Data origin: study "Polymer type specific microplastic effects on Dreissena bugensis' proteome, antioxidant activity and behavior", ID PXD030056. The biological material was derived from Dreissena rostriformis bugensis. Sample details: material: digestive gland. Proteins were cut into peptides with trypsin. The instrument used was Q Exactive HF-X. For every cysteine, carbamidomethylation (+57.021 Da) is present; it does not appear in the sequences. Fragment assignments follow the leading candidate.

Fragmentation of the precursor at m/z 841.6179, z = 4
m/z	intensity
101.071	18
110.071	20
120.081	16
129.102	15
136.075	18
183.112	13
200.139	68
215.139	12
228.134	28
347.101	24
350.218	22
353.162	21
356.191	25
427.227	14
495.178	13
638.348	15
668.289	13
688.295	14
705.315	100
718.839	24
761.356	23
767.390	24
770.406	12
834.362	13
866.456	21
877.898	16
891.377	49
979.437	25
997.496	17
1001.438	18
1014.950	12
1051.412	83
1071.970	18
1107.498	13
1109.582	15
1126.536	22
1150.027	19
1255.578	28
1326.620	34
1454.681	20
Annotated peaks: 495.178 is y3+ +CCR; 705.315 is y5+ +PL; 353.162 is y5++; 834.362 is y6+ +E; 891.377 is y7+ +G; 1051.412 is y8+ +C; 668.289 is y11++ +NAV; 350.218 is b3+ +VLH; 761.356 is b12++; 979.437 is b16++; 1014.950 is b17++ +A; 1071.970 is b18++ +N; 1107.498 is b19++ +A; 688.295 is y5-NH3+; 877.898 is b14-NH3++; 215.139 is IT internal; 347.101 is CGE internal; 356.191 is ANAV internal; 101.071 is imm(Q); 110.071 is imm(H); 120.081 is imm(F); 136.075 is imm(Y)
Potential peptides:
1. VLHITDFHWDQEYSEGANAVCGEPLCCR: highly likely, 90%
Elemental formula: C144H211N41O47S3; Theoretical neutral mass: 3362.4543 Da; Precursor error: -3.5 ppm; Share of listed intensity explained: 58%; Bonds covered: 11 of 27; From protein: Sphingomyelin phosphodiesterase (DPMN_009325, A0A9D4RXY7); Position in protein: 214-241